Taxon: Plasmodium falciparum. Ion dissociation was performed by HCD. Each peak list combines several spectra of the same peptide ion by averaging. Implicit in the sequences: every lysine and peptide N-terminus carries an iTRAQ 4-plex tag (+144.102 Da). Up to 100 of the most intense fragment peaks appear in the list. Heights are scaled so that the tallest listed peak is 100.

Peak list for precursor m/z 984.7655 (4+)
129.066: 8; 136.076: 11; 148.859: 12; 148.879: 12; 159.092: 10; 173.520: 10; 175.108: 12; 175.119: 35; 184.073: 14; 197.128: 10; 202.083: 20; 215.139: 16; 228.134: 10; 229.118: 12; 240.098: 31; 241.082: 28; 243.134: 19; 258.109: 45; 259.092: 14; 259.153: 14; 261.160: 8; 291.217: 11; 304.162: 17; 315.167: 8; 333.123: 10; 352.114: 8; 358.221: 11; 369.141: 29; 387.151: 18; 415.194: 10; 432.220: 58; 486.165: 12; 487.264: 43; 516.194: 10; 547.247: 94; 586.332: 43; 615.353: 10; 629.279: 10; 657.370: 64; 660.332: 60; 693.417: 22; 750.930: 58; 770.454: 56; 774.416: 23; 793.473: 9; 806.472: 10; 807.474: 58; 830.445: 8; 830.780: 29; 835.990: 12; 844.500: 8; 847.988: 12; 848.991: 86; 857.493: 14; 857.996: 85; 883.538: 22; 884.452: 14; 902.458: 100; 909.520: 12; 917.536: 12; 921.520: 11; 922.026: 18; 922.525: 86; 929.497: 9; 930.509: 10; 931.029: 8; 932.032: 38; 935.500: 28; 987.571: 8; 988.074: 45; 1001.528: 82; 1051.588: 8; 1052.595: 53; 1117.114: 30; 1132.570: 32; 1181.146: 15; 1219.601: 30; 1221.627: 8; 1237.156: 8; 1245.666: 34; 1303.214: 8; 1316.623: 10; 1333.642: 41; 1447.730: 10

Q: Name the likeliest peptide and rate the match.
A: NVEVALLTEKDLTFIEEQEINSMVELIDQER (very strong, 99%)

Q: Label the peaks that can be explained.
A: 175.119 y1, 184.073 NS-H2O internal, 197.128 LT-H2O internal, 202.083 NS internal, 215.139 LT internal, 228.134 IN internal, 229.118 VE internal, 240.098 EQ-H2O internal, 241.082 EE-H2O internal, 243.134 IE internal, 258.109 EQ internal, 259.092 EE internal, 259.153 b1, 261.160 FI internal, 304.162 y2, 315.167 INS internal, 333.123 NSM internal, 358.221 b2, 369.141 EEQ-H2O internal, 387.151 EEQ internal, 415.194 y3-NH3, 432.220 y3, 487.264 b3, 516.194 EEQE internal, 547.247 y4, 586.332 b4, 657.370 b5, 660.332 y5, 693.417 b10 2+, 750.930 b11 2+, 770.454 b6, 807.474 b12 2+, 848.991 b13-H2O 2+, 857.996 b13 2+, 883.538 b7, 884.452 y7-H2O, 902.458 y7, 922.525 b14-H2O 2+, 988.074 b15 2+, 1001.528 y8, 1052.595 b16 2+, 1117.114 b17 2+, 1132.570 y9, 1181.146 b18 2+, 1219.601 y10, 1237.156 b19-NH3 2+, 1245.666 b19 2+, 1316.623 y11-NH3, 1333.642 y11

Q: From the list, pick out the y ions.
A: y1, y2, y3, y4, y5, y7, y8, y9, y10 and y11.

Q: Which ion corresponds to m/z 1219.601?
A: The peak at m/z 1219.601 is assigned to y10, which represents the last 10 residues (SMVELIDQER), charge 1+.